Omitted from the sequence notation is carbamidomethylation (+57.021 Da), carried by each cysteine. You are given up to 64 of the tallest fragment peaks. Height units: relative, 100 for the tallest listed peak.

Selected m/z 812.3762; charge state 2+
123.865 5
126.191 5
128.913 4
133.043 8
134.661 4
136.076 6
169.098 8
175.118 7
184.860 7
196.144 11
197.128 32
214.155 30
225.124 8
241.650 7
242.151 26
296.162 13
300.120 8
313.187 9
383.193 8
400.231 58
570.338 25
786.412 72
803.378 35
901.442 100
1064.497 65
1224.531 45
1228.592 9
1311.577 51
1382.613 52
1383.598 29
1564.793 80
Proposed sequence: QLASCYN[Deamidated]SEGLPQR [99%]
Intensity explained: 75%; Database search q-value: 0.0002; From protein: Laminin subunit gamma-1 (LOC113499965, A0A7E5W6Z5); Organism: Trichoplusia ni; Measured neutral mass: 1622.738 Da; Stretches of unproven order: Q1-L2, S4-C5, S8-E9, G10-L11, P12-Q13
Fragment matches:
ion	m/z
y(1)	175.12
y(3)	400.23
y(5)	570.34
y(7)	786.41
y(8)	901.44
y(9)	1064.50
y(11)	1311.58
y(12)	1382.61
b(2)	242.15
b(3)	313.19
b(11)	1224.53
b(2)-NH3	225.12
b(3)-NH3	296.16
b(4)-NH3	383.19
a(2)	214.16
prec-H2O++	803.38
C(cam) immonium	133.04
Y immonium	136.08

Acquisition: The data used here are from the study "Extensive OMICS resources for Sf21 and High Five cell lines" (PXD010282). Species listed for the study: Spodoptera frugiperda and Trichoplusia ni. Experimental condition: strain: High Five; material: cells; extract: tryptic peptides, high pH reversed-phase prefractionated; method: MaxQuant Andromeda peak list, HCD FTMS. Protein digestion was performed with trypsin. Where isotope peaks gave a fragment's charge, it was converted to its singly charged m/z.